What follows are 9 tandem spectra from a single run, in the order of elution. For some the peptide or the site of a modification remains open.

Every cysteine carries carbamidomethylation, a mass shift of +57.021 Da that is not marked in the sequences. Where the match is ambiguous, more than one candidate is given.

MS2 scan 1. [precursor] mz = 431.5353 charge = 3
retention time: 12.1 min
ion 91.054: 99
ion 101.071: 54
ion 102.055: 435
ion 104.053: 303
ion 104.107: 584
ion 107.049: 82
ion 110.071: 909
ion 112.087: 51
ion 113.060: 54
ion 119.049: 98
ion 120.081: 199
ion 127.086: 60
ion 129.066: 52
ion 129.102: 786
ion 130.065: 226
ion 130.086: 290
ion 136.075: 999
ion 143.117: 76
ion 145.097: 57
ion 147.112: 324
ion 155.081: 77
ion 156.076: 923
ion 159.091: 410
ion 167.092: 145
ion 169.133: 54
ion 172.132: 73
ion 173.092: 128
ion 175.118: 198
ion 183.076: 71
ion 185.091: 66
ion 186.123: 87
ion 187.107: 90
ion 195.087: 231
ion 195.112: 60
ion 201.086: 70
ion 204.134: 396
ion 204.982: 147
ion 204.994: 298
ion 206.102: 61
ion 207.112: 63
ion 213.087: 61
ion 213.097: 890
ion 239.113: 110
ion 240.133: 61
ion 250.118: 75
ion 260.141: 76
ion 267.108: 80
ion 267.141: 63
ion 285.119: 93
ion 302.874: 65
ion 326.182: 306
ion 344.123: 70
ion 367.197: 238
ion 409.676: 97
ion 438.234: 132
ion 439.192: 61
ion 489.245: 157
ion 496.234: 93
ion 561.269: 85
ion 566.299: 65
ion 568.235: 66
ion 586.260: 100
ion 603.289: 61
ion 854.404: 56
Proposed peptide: (+42.01)-ASTHETWAYGK
Match confidence: highly likely, 85%
Cleavages seen: 8 of 10
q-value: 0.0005
Observed mass: 1291.584 Da
Peak assignments: imm Y at 136.075; imm H at 110.071; y1-H2O at 129.102; imm E at 102.055; imm W at 159.091; y2 at 204.134; y1 at 147.112; y1-NH3 at 130.086; y3 at 367.197; y4 at 438.234; a2 at 173.092; y8++ at 496.234; y2-NH3 at 187.107; y2-H2O at 186.123; b2-H2O at 183.076; b2 at 201.086; b5 at 568.235; b4 at 439.192; y7 at 854.404

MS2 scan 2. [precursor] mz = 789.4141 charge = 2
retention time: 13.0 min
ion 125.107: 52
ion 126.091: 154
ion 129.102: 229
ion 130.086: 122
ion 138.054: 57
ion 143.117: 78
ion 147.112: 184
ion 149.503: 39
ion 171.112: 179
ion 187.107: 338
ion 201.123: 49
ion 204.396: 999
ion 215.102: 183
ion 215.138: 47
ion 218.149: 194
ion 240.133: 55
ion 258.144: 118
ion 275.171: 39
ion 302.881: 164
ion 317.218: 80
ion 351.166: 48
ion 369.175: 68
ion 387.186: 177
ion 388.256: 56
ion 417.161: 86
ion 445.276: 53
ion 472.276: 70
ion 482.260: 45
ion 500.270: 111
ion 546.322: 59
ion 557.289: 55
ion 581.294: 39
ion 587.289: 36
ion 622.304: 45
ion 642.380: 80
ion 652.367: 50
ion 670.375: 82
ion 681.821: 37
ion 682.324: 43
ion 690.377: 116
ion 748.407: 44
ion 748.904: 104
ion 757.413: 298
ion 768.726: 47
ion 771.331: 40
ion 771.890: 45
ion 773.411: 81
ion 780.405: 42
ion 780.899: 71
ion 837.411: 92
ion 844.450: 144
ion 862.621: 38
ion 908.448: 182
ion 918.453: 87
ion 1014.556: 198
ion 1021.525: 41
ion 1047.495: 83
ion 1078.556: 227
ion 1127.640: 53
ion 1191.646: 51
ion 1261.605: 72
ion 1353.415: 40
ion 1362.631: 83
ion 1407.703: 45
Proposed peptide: (+42.01)-KSEIGIAM(+15.99)GSGTAVAK
Match confidence: highly likely, 90%
Cleavages seen: 13 of 15
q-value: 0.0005
Observed mass: 1576.814 Da
Peak assignments: parent-CH4SO++ at 757.413; y1-H2O at 129.102; y12 at 1078.556; y12-CH4SO at 1014.556; y2 at 218.149; y1 at 147.112; y10 at 908.448; b1 at 171.112; b3 at 387.186; y10-CH4SO at 844.450; y1-NH3 at 130.086; b2 at 258.144; y8 at 690.377; b4 at 500.270; y9 at 837.411; b6 at 670.375; y9-CH4SO at 773.411; y3 at 317.218; a6 at 642.380; a1 at 143.117; b13 at 1261.605; parent-NH3++ at 780.899; y5-NH3 at 472.276; b3-H2O at 369.175; y6 at 546.322; y4 at 388.256; b2-H2O at 240.133; b5 at 557.289; y13-CH4SO at 1127.640; y13 at 1191.646; b6-H2O at 652.367; y2-NH3 at 201.123; y15 at 1407.703; b4-H2O at 482.260; b13-H2O++ at 622.304; parent-H2O++ at 780.405; y11 at 1021.525

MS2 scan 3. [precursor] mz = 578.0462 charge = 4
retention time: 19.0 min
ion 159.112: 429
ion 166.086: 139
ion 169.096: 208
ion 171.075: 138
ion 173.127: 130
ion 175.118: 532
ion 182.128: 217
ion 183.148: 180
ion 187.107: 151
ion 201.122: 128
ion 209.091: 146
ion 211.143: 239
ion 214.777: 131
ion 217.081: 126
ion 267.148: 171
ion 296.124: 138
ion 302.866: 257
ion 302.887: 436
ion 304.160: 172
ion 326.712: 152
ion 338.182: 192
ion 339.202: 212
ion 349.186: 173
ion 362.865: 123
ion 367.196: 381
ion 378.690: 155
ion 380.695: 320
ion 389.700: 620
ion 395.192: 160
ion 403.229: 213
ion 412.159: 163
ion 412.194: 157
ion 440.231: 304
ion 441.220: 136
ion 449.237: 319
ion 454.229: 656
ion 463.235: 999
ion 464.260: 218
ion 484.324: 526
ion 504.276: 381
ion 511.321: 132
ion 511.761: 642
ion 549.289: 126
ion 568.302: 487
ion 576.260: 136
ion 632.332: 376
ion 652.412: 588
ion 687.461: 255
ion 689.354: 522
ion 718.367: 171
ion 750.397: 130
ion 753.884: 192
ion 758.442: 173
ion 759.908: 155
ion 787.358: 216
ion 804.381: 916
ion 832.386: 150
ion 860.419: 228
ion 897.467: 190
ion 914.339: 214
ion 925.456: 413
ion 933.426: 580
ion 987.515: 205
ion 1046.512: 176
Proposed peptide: RPASHQTFPLQLEN(+0.98)GQTVER
Match confidence: highly likely, 95%
Cleavages seen: 14 of 19
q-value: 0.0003
Observed mass: 2308.156 Da
Peak assignments: b8++ at 463.235; y7 at 804.381; b8-H2O++ at 454.229; b9++ at 511.761; b7++ at 389.700; y8 at 933.426; y1 at 175.118; y6 at 689.354; b10++ at 568.302; b8 at 925.456; y4 at 504.276; y5 at 632.332; b7-H2O++ at 380.695; int PL at 211.143; y7-NH3 at 787.358; y3 at 403.229; int PLQ at 339.202; int PA at 169.096; a8 at 897.467; int PL-CO at 183.148; y9 at 1046.512; y2 at 304.160; int TV-CO at 173.127; int TV at 201.122; b5 at 549.289

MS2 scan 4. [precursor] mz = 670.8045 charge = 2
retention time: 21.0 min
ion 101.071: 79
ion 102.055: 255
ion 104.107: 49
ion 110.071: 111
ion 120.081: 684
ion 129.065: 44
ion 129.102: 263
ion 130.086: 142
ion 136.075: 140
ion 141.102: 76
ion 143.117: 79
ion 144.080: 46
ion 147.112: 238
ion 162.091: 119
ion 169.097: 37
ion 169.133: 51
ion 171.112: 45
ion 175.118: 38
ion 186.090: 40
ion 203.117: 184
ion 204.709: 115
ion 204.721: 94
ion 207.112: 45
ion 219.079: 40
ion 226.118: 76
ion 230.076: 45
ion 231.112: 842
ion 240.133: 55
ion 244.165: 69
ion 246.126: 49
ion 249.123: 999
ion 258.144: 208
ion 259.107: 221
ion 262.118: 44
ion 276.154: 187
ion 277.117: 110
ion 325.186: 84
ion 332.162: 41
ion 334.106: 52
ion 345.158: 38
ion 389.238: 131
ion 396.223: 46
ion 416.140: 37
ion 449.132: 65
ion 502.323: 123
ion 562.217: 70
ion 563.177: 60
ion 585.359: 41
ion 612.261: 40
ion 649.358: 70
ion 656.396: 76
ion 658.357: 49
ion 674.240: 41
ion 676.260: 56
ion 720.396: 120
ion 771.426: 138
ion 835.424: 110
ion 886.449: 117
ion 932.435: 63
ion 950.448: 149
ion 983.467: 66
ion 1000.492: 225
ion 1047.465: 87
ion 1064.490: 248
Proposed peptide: (+42.01)-SFNDDAM(+15.99)LIEK
Match confidence: highly likely, 85%
Cleavages seen: 9 of 10
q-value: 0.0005
Observed mass: 1339.594 Da
Peak assignments: a2 at 249.123; imm F at 120.081; y1-H2O at 129.102; a1 at 102.055; y9 at 1064.490; y1 at 147.112; y9-CH4SO at 1000.492; b2-H2O at 259.107; y2-H2O at 258.144; y2 at 276.154; y8 at 950.448; y1-NH3 at 130.086; y7-CH4SO at 771.426; y3 at 389.238; y4 at 502.323; y6 at 720.396; y8-CH4SO at 886.449; b2 at 277.117; y7 at 835.424; y5++ at 325.186; y6-CH4SO at 656.396; y5 at 649.358; int DDAM(+15.99) at 449.132; y8-H2O at 932.435; int DAM(+15.99) at 334.106; int ND at 230.076; int FN at 262.118; int AM(+15.99)L at 332.162; b6-H2O at 674.240; y5-CH4SO at 585.359; int AM(+15.99) at 219.079; int NDDA at 416.140

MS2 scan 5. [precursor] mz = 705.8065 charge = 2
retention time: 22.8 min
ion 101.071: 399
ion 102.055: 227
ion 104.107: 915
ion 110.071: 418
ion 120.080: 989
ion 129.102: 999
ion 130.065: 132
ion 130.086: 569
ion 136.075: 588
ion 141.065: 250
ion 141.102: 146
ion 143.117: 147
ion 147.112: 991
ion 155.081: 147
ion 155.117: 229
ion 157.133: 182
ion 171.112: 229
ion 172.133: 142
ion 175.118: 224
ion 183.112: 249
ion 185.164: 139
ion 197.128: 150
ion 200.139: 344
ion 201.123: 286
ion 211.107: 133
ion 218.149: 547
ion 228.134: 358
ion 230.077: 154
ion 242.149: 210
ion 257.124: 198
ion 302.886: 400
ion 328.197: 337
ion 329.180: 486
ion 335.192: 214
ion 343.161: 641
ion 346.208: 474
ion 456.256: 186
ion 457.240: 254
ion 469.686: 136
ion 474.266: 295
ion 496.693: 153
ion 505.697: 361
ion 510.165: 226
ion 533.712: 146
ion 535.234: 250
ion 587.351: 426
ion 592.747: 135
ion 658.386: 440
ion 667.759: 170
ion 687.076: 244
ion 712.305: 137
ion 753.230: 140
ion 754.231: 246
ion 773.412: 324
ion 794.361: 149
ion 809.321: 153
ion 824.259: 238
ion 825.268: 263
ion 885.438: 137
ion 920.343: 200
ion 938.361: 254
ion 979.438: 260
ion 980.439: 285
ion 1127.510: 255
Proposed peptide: LNDLEDALQQAK plus an iron(III) ion in place of three protons (+52.911 Da), site not determined
Match confidence: highly likely, 90%
Observed mass: 1409.598 Da
Peak assignments: y1-H2O at 129.102; y1 at 147.112; b3 at 343.161; y1-NH3 at 130.086; y2 at 218.149; y3-NH3 at 329.180; y3 at 346.208; y6 at 658.386; y5 at 587.351; imm Q at 101.071; b2 at 228.134; a2 at 200.139; y3-H2O at 328.197; y7 at 773.412; y4 at 474.266; y2-NH3 at 201.123; y4-NH3 at 457.240; b7 at 824.259; y4-H2O at 456.256; b6 at 753.230; b2-NH3 at 211.107

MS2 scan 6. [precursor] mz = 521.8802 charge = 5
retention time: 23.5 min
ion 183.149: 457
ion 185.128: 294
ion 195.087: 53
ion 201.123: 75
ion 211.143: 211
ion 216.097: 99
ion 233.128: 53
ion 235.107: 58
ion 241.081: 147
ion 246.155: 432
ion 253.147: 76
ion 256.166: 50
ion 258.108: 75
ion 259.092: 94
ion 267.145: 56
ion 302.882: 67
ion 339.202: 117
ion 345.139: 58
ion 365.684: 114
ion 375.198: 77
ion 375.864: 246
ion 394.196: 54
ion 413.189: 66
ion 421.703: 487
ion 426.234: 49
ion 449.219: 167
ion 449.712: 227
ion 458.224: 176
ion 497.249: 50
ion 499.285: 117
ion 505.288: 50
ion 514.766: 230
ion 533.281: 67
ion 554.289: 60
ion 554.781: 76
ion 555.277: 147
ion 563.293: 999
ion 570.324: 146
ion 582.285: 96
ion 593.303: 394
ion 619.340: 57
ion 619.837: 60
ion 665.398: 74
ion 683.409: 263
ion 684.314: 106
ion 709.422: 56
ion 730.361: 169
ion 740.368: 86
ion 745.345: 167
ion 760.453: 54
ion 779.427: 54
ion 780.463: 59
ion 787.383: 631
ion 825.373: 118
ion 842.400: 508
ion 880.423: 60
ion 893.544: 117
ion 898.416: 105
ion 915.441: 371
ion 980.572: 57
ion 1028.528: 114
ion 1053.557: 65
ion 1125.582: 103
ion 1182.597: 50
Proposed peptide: IAAGEKIPLSQEEIPLQGHAFEAR with an M+1 precursor
Match confidence: almost certain, 99%
Cleavages seen: 17 of 23
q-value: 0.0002
Observed mass: 2604.365 Da (M+1 peak)
Peak assignments: y10++ at 563.293; y7 at 787.383; int IP-CO at 183.149; y2 at 246.155; y5 at 593.303; y8 at 915.441; b2 at 185.128; b7 at 683.409; y10+++ at 375.864; y9++ at 514.766; y8-NH3++ at 449.712; int IP at 211.143; y8++ at 458.224; y6 at 730.361; y8-H2O++ at 449.219; int PLSQE at 555.277; int EE-H2O at 241.081; b6 at 570.324; int PLQ at 339.202; b9 at 893.544; y6++ at 365.684; y9 at 1028.528; int PLSQEE at 684.314; y8-NH3 at 898.416; y10 at 1125.582; int SQ at 216.097; int EE at 259.092; y13-NH3++ at 740.368; y3 at 375.198; y10-NH3++ at 554.781; int LS at 201.123; int QE at 258.108; b7-H2O at 665.398; int PLQGH at 533.281; int GHAF at 413.189; y11++ at 619.837; y10-H2O++ at 554.289; b8 at 780.463; int SQE at 345.139; b12++ at 619.340; b10 at 980.572; y7++ at 394.196; int GH at 195.087; b3 at 256.166; int PLSQ at 426.234

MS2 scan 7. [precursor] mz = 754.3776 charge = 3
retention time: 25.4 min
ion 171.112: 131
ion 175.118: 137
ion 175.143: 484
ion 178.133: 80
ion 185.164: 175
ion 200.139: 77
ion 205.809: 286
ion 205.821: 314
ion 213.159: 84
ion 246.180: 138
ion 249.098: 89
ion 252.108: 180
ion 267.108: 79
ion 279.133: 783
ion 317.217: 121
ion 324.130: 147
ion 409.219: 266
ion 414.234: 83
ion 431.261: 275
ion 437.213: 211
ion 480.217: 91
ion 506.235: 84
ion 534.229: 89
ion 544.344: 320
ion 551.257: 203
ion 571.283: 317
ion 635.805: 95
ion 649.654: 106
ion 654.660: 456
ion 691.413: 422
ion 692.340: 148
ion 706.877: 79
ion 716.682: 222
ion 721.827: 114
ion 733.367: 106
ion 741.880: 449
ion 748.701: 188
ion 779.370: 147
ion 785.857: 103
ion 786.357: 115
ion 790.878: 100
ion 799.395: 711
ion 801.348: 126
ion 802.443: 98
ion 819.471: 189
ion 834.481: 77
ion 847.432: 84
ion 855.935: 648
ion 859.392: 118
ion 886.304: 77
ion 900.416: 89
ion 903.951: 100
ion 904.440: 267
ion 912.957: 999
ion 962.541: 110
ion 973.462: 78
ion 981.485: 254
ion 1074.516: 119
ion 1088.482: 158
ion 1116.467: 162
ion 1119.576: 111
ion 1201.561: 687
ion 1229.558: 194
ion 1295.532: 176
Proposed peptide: unknown
Observed mass: 2260.111 Da

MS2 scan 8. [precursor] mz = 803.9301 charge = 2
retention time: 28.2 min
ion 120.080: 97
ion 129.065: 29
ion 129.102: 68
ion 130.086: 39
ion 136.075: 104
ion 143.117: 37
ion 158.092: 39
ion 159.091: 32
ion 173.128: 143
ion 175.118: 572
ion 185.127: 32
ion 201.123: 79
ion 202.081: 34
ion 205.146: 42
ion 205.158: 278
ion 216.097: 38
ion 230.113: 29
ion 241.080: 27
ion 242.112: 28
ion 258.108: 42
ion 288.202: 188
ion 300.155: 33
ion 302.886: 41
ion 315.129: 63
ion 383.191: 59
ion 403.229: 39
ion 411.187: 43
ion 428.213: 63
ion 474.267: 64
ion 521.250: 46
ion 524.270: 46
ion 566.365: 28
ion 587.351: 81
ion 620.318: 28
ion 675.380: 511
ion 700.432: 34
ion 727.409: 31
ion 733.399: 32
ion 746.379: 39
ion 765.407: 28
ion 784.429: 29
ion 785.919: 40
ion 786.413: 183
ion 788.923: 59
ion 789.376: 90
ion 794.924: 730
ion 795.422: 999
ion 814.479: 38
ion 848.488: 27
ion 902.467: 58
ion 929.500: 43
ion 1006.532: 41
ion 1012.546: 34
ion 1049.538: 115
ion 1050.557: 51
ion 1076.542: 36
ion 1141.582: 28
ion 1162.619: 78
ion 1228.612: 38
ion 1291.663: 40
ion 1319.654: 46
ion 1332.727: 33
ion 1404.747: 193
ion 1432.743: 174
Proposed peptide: unknown
Observed mass: 1605.846 Da

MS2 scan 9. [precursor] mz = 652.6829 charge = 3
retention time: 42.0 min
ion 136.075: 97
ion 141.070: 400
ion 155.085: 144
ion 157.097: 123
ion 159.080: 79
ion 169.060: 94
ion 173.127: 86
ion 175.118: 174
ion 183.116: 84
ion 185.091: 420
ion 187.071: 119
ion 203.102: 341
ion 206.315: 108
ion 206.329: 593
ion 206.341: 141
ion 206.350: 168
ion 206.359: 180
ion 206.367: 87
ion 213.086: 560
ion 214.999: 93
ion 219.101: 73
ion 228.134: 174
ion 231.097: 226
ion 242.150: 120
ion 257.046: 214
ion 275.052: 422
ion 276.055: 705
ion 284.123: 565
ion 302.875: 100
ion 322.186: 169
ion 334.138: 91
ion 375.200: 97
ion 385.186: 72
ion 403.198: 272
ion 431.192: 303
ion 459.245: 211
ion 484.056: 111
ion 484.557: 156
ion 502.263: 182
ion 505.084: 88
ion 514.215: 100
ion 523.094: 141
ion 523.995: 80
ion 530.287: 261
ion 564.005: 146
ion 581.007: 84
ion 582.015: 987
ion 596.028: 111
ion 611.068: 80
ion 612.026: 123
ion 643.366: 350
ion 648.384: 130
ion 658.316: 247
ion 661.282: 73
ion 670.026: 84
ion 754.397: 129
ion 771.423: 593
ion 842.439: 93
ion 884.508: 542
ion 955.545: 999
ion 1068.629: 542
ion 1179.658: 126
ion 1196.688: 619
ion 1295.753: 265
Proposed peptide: (+42.01)-TSPDAFVQIALQLAHFR
Match confidence: highly likely, 85%
Cleavages seen: 13 of 16
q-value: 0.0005
Observed mass: 1955.027 Da
Peak assignments: y8 at 955.545; y10 at 1196.688; y6 at 771.423; int PDA at 284.123; b2-H2O at 213.086; y7 at 884.508; y9 at 1068.629; int SP at 185.091; y5 at 643.366; a2 at 203.102; int PDAF at 431.192; y11 at 1295.753; y4 at 530.287; int PDAFVQ at 658.316; b2 at 231.097; y3 at 459.245; y1 at 175.118; int VQ at 228.134; y2 at 322.186; y11++ at 648.384; y6-NH3 at 754.397; y10-NH3 at 1179.658; int SP-CO at 157.097; int QI at 242.150; int DA at 187.071; b5 at 514.215; int FVQ at 375.200; int DAF at 334.138; b6 at 661.282

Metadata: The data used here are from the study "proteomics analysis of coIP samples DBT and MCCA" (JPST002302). The analysed material came from Mus musculus. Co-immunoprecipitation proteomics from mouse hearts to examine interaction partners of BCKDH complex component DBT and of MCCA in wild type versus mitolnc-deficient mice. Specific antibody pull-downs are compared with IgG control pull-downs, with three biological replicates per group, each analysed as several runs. Sample details: treatment: anti-MCCA antibody pull-down. Protein digestion was performed with trypsin. Fragment spectra were generated by HCD and measured on Q Exactive.